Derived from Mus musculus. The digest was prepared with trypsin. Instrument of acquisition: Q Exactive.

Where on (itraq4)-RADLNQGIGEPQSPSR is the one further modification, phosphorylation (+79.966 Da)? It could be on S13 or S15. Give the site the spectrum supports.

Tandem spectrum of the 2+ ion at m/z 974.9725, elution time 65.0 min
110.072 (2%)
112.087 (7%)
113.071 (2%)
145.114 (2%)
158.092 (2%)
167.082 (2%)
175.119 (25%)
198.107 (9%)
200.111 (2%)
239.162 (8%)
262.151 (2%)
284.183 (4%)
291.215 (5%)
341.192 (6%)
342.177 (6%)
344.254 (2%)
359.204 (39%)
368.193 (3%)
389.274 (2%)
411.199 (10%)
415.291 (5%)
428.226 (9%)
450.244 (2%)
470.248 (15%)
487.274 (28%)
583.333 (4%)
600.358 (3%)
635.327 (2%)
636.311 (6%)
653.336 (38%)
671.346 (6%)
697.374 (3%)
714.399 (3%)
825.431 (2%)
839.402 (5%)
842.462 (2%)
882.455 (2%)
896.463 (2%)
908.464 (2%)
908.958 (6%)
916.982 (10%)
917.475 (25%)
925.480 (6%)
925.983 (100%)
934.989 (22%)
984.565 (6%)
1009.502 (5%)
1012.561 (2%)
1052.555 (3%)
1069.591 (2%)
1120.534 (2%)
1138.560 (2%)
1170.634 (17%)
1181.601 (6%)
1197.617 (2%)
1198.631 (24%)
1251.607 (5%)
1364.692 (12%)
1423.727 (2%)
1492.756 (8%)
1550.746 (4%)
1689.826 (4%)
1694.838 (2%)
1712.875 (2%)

(itraq4)-RADLNQGIGEPQS(ph)PSR, with S13 as the site. y2 at 262.151 and y3 at 359.204: consistent with S13, not with S15.

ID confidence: confident, 99%
Interpreted peaks:
immonium R-NH3 112.087
y1-NH3 158.092
y1 175.119
y2 262.151
y3-H2O 341.192
y3-NH3 342.177
a2 344.254
y3 359.204
y4-H3PO4 428.226
b3-NH3 470.248
b3 487.274
b4-NH3 583.333
b4 600.358
y6-H3PO4 653.336
b5-NH3 697.374
b5 714.399
b6-NH3 825.431
y8-H3PO4 839.402
b6 842.462
b7-NH3 882.455
prec-H3PO4^2 925.983
a8 984.565
y10-H3PO4 1009.502
b8 1012.561
b9-NH3 1052.555
b9 1069.591
a10 1170.634
b10-NH3 1181.601
b10 1198.631
y12-H3PO4 1251.607
y13-H3PO4 1364.692
b12 1423.727
b13-H3PO4 1492.756
y15-H3PO4 1550.746